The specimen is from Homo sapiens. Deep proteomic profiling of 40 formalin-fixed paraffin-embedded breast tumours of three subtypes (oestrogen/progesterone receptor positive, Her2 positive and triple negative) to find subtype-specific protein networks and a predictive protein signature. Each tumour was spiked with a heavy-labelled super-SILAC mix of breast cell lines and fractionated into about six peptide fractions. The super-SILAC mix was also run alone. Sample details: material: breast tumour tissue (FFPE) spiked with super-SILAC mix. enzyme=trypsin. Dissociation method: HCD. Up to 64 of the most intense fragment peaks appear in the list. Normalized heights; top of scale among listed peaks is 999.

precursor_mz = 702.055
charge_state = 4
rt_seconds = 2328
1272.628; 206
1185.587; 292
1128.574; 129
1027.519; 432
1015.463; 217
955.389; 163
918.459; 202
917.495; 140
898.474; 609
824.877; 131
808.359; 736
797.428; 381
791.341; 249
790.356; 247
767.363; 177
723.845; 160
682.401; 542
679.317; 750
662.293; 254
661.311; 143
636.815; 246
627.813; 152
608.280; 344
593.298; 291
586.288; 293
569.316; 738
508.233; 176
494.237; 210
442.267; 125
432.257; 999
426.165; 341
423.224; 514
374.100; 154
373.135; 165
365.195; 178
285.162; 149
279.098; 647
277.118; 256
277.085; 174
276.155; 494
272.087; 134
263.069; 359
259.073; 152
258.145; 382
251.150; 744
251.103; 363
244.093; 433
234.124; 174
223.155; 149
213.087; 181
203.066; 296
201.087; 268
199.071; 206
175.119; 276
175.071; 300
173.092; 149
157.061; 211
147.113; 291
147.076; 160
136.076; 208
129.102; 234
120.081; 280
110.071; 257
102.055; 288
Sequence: LHNENAEM(ox)DSDSSSSGTETDLHGSLR
Match confidence: secure, 99%
Share of listed intensity explained: 71% | Bonds covered: 20 of 25 | Protein's organism: Homo sapiens
Fragment matches:
ion	m/z
immonium E	102.055
immonium H	110.071
int SS-CO	147.076
int SS-H2O	157.061
int AE-CO	173.092
int SS	175.071
y1	175.119
int AE	201.087
int DS	203.066
a2	223.155
int NE	244.093
b2	251.150
int GSL	258.145
int EM(ox)-H2O	259.073
int M(ox)D	263.069
y5-H2O(2+)	276.155
int EM(ox)	277.085
y5(2+)	285.162
b3	365.195
y4	432.257
b4	494.237
y5	569.316
y11(2+)	593.298
b5	608.280
y12-H2O(2+)	627.813
y12(2+)	636.815
b6-H2O	661.311
b6-NH3	662.293
b6	679.317
y6	682.401
y14(2+)	723.845
y15(2+)	767.363
b7-H2O	790.356
y7	797.428
b7	808.359
y16(2+)	824.877
y8	898.474
b8	955.389
y9	1027.519
y10	1128.574
y11	1185.587
y12	1272.628